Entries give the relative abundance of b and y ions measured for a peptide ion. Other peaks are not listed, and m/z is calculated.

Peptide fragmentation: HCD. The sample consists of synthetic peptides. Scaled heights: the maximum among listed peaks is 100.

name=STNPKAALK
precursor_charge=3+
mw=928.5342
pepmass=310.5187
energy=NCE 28
idx|M/Z|Abund|assignment
1|147.113|53.66|y1
2|189.087|10.21|b2
3|260.197|14.37|y2
4|314.213|70.17|y6 2+
5|331.234|14.38|y3
6|371.235|15.01|y7 2+
7|402.271|42.04|y4
8|421.758|14.31|y8 2+
9|530.366|15.48|y5
10|627.419|100.00|y6

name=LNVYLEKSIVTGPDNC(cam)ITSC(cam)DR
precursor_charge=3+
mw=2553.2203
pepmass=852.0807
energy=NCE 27
idx|M/Z|Abund|assignment
1|175.119|26.71|y1
2|228.134|84.77|b2
3|290.146|10.11|y2
4|327.203|53.37|b3
5|490.266|12.21|b4
6|537.209|36.84|y4
7|603.350|13.29|b5
8|619.250|68.75|y10 2+
9|638.256|100.00|y5
10|647.761|40.16|y11 2+
11|698.285|37.06|y12 2+
12|732.393|17.27|b6
13|751.340|45.75|y6
14|902.451|23.93|b16 2+
15|911.371|27.08|y7
16|911.925|12.90|y16 2+
17|1025.414|27.29|y8
18|1032.988|15.28|y18 2+
19|1060.604|12.84|b9
20|1114.520|42.53|y19 2+
21|1159.672|27.39|b10
22|1164.054|21.59|y20 2+
23|1237.494|26.17|y10
24|1294.515|33.81|y11
25|1395.563|23.62|y12

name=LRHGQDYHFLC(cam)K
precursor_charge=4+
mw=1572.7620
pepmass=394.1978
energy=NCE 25
idx|M/Z|Abund|assignment
1|147.113|11.00|y1
2|204.129|23.56|b3 2+
3|232.640|2.78|b4 2+
4|270.192|9.41|b2
5|284.152|19.69|y4 2+
6|296.669|16.65|b5 2+
7|307.143|41.36|y2
8|336.498|30.83|b8 3+
9|352.681|22.62|y5 2+
10|354.183|100.00|b6 2+
11|385.521|10.75|b9 3+
12|407.251|11.79|b3
13|420.228|44.36|y3
14|423.216|5.57|b10 3+
15|434.213|56.45|y6 2+
16|435.533|7.20|y10 3+
17|435.714|17.76|b7 2+
18|464.273|4.50|b4
19|476.559|6.00|b11 3+
20|487.567|13.73|y11 3+
21|491.726|14.11|y7 2+
22|504.244|66.36|b8 2+
23|555.755|2.45|y8 2+
24|567.296|66.55|y4
25|577.778|23.28|b9 2+
26|584.266|14.48|y9 2+
27|592.331|2.13|b5
28|634.320|8.99|b10 2+
29|652.796|1.56|y10 2+
30|704.355|7.68|y5
31|707.358|20.79|b6
32|867.418|1.44|y6
33|870.422|23.24|b7

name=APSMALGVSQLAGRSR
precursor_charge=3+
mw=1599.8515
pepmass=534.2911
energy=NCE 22
idx|M/Z|Abund|assignment
1|169.097|15.89|b2
2|256.129|6.55|b3
3|387.170|5.52|b4
4|437.746|2.04|y8 2+
5|458.207|5.24|b5
6|487.281|4.43|y9 2+
7|515.791|29.13|y10 2+
8|571.291|5.51|b6
9|572.333|24.23|y11 2+
10|607.852|38.88|y12 2+
11|673.372|17.18|y13 2+
12|716.888|100.00|y14 2+
13|765.414|9.91|y15 2+

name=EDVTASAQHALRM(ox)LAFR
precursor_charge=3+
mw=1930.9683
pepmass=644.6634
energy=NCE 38
idx|M/Z|Abund|assignment
1|175.119|60.30|y1
2|245.077|100.00|b2
3|322.187|3.35|y2
4|344.145|8.37|b3
5|393.224|9.31|y3
6|445.193|2.81|b4
7|497.287|5.91|y8 2+
8|506.309|10.30|y4
9|565.816|5.68|y9 2+
10|629.846|5.73|y10 2+
11|665.364|6.66|y11 2+
12|708.880|36.08|y12 2+
13|744.399|36.72|y13 2+
14|794.922|36.33|y14 2+
15|844.457|7.48|y15 2+

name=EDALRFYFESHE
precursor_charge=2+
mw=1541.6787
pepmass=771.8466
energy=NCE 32
idx|M/Z|Abund|assignment
1|148.060|4.80|y1
2|245.077|7.90|b2
3|285.119|100.00|y2
4|316.114|9.98|b3
5|372.151|53.96|y3
6|429.198|1.69|b4
7|448.219|2.06|b7 2+
8|501.194|11.99|y4
9|521.753|2.04|b8 2+
10|585.299|15.98|b5
11|614.293|2.45|y9 2+
12|648.262|9.99|y5
13|649.812|41.46|y10 2+
14|698.320|19.53|b11 2+
15|707.325|27.25|y11 2+
16|732.367|6.18|b6
17|811.326|5.27|y6
18|895.431|19.01|b7
19|958.394|9.25|y7
20|1042.499|23.93|b8
21|1114.495|2.74|y8
22|1171.542|68.55|b9
23|1227.579|2.00|y9
24|1258.574|77.93|b10

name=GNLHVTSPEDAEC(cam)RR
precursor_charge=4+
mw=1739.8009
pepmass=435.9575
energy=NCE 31
idx|M/Z|Abund|assignment
1|172.072|2.70|b2
2|175.119|23.35|y1
3|246.129|25.24|y3 2+
4|344.822|43.43|y8 3+
5|346.169|50.68|y5 2+
6|403.682|41.70|y6 2+
7|468.204|53.91|y7 2+
8|486.225|12.38|y12 3+
9|516.730|100.00|y8 2+
10|560.246|13.27|y9 2+
11|561.265|13.29|b11 2+
12|610.770|20.74|y10 2+
13|622.331|9.96|b6
14|660.304|21.66|y11 2+
15|709.363|4.09|b7

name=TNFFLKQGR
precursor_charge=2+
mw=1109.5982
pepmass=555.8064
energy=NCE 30
idx|M/Z|Abund|assignment
1|175.119|5.50|y1
2|216.098|100.00|b2
3|232.140|16.09|y2
4|301.193|2.43|y5 2+
5|360.199|36.04|y3
6|363.166|45.43|b3
7|374.727|12.92|y6 2+
8|440.240|1.09|b7 2+
9|448.261|64.65|y7 2+
10|488.294|56.84|y4
11|505.283|30.40|y8 2+
12|510.235|10.17|b4
13|601.378|79.15|y5
14|623.319|4.56|b5
15|748.446|96.73|y6
16|879.472|4.27|b7
17|895.515|61.82|y7
18|936.494|1.23|b8
19|1009.558|3.37|y8